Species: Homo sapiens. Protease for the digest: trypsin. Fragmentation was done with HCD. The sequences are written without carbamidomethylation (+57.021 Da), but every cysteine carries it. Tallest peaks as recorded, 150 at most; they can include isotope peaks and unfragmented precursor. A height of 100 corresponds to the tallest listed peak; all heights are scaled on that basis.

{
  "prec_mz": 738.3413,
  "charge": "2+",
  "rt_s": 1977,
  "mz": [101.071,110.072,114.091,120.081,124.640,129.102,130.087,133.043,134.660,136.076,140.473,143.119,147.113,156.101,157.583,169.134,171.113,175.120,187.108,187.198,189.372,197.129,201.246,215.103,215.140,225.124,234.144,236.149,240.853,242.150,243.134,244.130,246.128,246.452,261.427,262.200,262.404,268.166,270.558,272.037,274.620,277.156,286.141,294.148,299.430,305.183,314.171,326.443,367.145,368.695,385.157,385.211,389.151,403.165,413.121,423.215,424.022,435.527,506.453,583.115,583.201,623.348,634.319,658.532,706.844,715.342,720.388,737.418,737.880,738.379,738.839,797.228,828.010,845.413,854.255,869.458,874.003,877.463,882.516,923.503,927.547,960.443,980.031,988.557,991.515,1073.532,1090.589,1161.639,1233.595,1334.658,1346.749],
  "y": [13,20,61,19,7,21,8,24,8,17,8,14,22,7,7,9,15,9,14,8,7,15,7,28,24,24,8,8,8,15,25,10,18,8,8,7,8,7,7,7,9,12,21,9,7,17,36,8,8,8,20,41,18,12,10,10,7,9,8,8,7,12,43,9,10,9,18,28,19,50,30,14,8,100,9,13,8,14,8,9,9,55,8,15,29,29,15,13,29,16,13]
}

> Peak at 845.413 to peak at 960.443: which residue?
The gap equals 115.030 and corresponds to aspartate (D), which has a residue mass of 115.027.

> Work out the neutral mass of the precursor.
That works out to 1474.668 Da: (m/z − 1.00728) × 2.

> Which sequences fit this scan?
[Acetyl]-VTCIDPNPNFEK
Reliability: 99%

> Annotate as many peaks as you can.
147.113 y1
634.319 y5
845.413 y7
423.215 y7(2+)
960.443 y8
1073.532 y9
243.134 b2
403.165 b3
129.102 y1-18
130.087 y1-17
225.124 b2-18
385.157 b3-18
114.091 a1
215.140 a2
389.151 internal CID
120.081 F immonium
133.043 C(cam) immonium